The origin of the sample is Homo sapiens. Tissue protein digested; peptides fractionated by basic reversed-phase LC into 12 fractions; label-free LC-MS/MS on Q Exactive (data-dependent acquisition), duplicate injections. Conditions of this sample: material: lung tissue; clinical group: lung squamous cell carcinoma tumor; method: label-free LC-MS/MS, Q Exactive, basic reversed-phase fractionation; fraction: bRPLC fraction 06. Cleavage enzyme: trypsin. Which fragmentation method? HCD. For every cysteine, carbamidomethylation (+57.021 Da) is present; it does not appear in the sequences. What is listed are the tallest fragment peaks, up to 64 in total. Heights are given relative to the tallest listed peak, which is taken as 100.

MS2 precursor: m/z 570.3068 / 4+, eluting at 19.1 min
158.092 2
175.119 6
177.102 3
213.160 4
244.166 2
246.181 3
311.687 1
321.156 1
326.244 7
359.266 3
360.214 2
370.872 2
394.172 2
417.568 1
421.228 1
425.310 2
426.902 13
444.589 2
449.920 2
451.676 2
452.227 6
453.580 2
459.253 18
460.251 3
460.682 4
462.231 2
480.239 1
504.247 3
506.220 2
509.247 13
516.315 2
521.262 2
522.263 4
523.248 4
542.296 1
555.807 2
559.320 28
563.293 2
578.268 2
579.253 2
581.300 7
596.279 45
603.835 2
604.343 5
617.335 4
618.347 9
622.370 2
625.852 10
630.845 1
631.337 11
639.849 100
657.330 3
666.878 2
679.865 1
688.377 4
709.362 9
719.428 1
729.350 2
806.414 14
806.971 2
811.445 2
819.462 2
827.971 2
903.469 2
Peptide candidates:
#1 (+43.01)-KREEAPSLRPAPPPISGGGYR	confident, 99%
Modified residues: carbamylation on the N-terminus; Share of listed intensity explained: 64%; Bond coverage: 10 of 20; Source protein: Fibrinogen beta chain (FGB, P02675); Residues: 52-72
Annotation:
158.092 2 y1-NH3+
175.119 6 y1+
177.102 3 ?
213.160 4 ?
244.166 2 ?
246.181 3 ?
311.687 1 ?
321.156 1 y2-NH3+
326.244 7 ?
359.266 3 ?
360.214 2 ?
370.872 2 b9+++
394.172 2 ?
417.568 1 ?
421.228 1 ?
425.310 2 ?
426.902 13 b11+++
444.589 2 ?
449.920 2 ?
451.676 2 ?
452.227 6 y4+
453.580 2 ?
459.253 18 b12+++
460.251 3 ?
460.682 4 ?
462.231 2 ?
480.239 1 ?
504.247 3 ?
506.220 2 ?
509.247 13 y5+
516.315 2 ?
521.262 2 ?
522.263 4 ?
523.248 4 ?
542.296 1 ?
555.807 2 b9++
559.320 28 ?
563.293 2 ?
578.268 2 y6-H2O+
579.253 2 y6-NH3+
581.300 7 ?
596.279 45 y6+
603.835 2 ?
604.343 5 ?
617.335 4 ?
618.347 9 ?
622.370 2 internal PSLRPA
625.852 10 ?
630.845 1 b11-H2O++
631.337 11 b11-NH3++
639.849 100 b11++
657.330 3 b5+
666.878 2 ?
679.865 1 b12-NH3++
688.377 4 b12++
709.362 9 y7+
719.428 1 ?
729.350 2 ?
806.414 14 y8+
806.971 2 ?
811.445 2 y16++
819.462 2 ?
827.971 2 ?
903.469 2 y9+